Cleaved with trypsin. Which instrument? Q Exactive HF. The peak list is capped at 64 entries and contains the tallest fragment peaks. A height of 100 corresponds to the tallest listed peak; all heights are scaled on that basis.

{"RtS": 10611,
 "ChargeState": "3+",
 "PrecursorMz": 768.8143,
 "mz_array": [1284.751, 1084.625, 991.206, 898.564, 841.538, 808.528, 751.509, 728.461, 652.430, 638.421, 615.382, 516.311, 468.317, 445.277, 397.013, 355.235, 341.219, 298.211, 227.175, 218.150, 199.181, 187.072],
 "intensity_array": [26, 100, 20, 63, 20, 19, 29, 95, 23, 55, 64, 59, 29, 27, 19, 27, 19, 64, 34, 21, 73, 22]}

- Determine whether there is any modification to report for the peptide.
  No, none to report.

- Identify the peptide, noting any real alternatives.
  ILALGIAVLGVSLGEGILVANIAK - confident

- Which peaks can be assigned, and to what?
  187.072 is int GE | 199.181 is a2 | 218.150 is y2 | 227.175 is b2 | 298.211 is b3 | 341.219 is int GIAV | 355.235 is int LALG | 445.277 is y4 | 468.317 is b5 | 516.311 is y5 | 615.382 is y6 | 652.430 is b7 | 728.461 is y7 | 751.509 is b8 | 841.538 is y8 | 898.564 is y9 | 1084.625 is y11 | 1284.751 is y13